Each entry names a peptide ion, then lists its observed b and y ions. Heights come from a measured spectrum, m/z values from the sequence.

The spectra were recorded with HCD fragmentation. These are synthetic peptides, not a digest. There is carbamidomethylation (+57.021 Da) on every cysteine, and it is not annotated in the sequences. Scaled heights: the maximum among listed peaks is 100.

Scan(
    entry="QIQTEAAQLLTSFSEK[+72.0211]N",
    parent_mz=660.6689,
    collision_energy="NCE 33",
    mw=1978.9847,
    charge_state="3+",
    peak_mz=[333.177,133.061,242.150,671.336,870.432,742.373,983.516,370.208],
    intensity=[100,95,84,67,52,40,33,21],
    assignment=["y_2","y_1","b_2","b_6","b_8","b_7","b_9","b_3"]
)

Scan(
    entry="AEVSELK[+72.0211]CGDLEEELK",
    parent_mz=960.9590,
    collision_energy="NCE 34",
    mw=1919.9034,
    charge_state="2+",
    peak_mz=[201.087,932.457,989.461,760.409,518.282,300.155,260.197,647.325,147.113,516.230,629.314,387.187,875.436,389.239,829.430,546.747,646.806],
    intensity=[100,71,71,36,34,26,26,22,19,14,13,13,13,12,5,3,3],
    assignment=["b_2","y_8","b_8","y_6","y_4","b_3","y_2","y_5","y_1","b_5","b_6","b_4","y_7","y_3","b_7","y_9++","y_10++"]
)

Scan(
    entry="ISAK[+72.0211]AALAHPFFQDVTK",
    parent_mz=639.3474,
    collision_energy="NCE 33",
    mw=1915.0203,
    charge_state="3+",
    peak_mz=[981.504,722.883,901.975,248.160,1118.563,201.123,858.459,1189.600,272.160,687.364,147.113,822.941,884.451,347.229,1444.758,737.383,1302.684,559.785,1373.721,491.256,462.256,614.351,590.314,651.846,595.304,885.465,543.314],
    intensity=[100,45,34,27,26,25,23,21,20,19,18,17,14,14,12,12,11,10,9,9,9,7,7,7,5,5,3],
    assignment=["y_8","y_13++","y_16++","y_2","y_9","b_2","y_15++","y_10","b_3","y_12++","y_1","y_14++","y_7","y_3","y_13","y_6","y_11","y_9++","y_12","y_8++","y_4","b_6","y_5","y_11++","y_10++","b_16++","b_5"]
)

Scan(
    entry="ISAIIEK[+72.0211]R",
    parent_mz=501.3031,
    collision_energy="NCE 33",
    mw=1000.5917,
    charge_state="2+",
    peak_mz=[888.515,617.362,801.483,730.446,504.278,375.235,201.123,272.160,175.119,385.245,309.184,365.727],
    intensity=[100,99,83,45,35,32,21,20,18,6,3,2],
    assignment=["y_7","y_4","y_6","y_5","y_3","y_2","b_2","b_3","y_1","b_4","y_4++","y_5++"]
)

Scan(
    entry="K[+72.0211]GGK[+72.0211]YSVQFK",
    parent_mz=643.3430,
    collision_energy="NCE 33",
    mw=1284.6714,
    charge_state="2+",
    peak_mz=[1085.563,771.404,315.166,1028.541,294.181,147.113,608.340,258.145,422.240,515.282,521.308,971.520,765.378,678.346,864.446,383.193],
    intensity=[100,69,68,59,58,53,49,47,32,28,18,14,12,10,9,6],
    assignment=["y_9","y_6","b_3","y_8","y_2","y_1","y_5","b_2","y_3","b_4","y_4","y_7","b_6","b_5","b_7","b_6++"]
)

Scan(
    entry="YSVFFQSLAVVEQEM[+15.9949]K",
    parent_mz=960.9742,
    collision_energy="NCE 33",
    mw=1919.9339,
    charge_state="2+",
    peak_mz=[251.103,949.466,147.113,779.360,680.292,294.148,1149.582,878.429,350.171,551.249,1424.709,1277.641,497.239,1062.550,423.191],
    intensity=[100,97,88,83,77,74,74,64,55,51,43,41,35,27,24],
    assignment=["b_2","y_8","y_1","y_6","y_5","y_2","y_10","y_7","b_3","y_4","y_12","y_11","b_4","y_9","y_3"]
)

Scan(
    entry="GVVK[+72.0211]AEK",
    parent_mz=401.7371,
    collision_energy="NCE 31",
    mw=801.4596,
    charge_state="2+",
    peak_mz=[646.377,547.309,157.097,323.692,347.193,147.113,276.155,256.166,373.226,656.361,456.282,527.319,274.158,745.445],
    intensity=[100,56,44,33,30,17,10,5,3,2,1,1,1,1],
    assignment=["y_5","y_4","b_2","y_5++","y_3","y_1","y_2","b_3","y_6++","b_6","b_4","b_5","y_4++","y_6"]
)

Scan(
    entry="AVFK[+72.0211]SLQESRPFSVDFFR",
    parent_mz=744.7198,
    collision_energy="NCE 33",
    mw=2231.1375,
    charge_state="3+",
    peak_mz=[857.931,1031.523,957.989,469.256,175.119,629.322,171.113,814.415,757.873,1014.504,693.844,318.181,584.283,585.806,683.351,322.187,605.329],
    intensity=[100,58,38,27,23,20,19,18,16,16,8,3,2,2,2,2,2],
    assignment=["y_14++","y_16++","y_15++","y_3","y_1","y_10++","b_2","y_13++","y_12++","y_8","y_11++","b_3","y_4","y_9++","y_5","y_2","b_5"]
)

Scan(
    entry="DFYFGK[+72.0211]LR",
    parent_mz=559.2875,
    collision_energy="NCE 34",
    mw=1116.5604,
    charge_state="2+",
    peak_mz=[692.409,545.341,855.472,175.119,263.103,288.203,488.319,426.166,428.240],
    intensity=[100,75,64,33,29,7,6,5,2],
    assignment=["y_5","y_4","y_6","y_1","b_2","y_2","y_3","b_3","y_6++"]
)

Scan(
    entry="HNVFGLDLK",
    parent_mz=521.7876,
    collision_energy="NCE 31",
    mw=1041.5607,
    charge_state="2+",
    peak_mz=[260.197,147.113,252.109,783.378,905.509,351.178,375.224,791.466,692.398,668.352,545.329,498.246,555.267,896.462,488.308,334.679,396.237],
    intensity=[100,86,70,58,42,30,30,26,24,13,13,12,10,5,4,1,1],
    assignment=["y_2","y_1","b_2","b_7","y_8","b_3","y_3","y_7","y_6","b_6","y_5","b_4","b_5","b_8","y_4","b_6++","y_7++"]
)

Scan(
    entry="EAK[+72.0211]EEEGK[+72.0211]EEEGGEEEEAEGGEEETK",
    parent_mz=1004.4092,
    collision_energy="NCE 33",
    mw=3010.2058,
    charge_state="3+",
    peak_mz=[248.160,147.113,506.246,1078.453,377.203],
    intensity=[100,88,68,64,45],
    assignment=["y_2","y_1","y_4","y_10","y_3"]
)

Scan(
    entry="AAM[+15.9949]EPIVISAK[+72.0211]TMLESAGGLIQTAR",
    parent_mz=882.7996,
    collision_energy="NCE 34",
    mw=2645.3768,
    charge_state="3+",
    peak_mz=[815.473,973.543,1102.585,886.510,728.365,758.452,841.449,588.346,1215.669,475.262,419.159,290.117,175.119,347.204,629.296,1447.757,1346.710,701.430,246.156,928.481,1199.634,999.518,516.212,1300.682,1086.568,143.081,650.844,1431.722,1805.943,1647.873,600.321],
    intensity=[100,64,48,35,32,30,28,26,25,23,22,15,14,13,12,11,10,8,7,7,5,4,4,3,3,3,3,3,2,2,1],
    assignment=["y_8","y_10","y_11","y_9","b_7","y_7","b_8","y_5","y_12","y_4","b_4","b_3","y_1","y_3","b_6","y_14","y_13","y_6","y_2","b_9","b_11","b_10","b_5","b_12","b_21++","b_2","b_12++","b_13","y_17","y_15","b_11++"]
)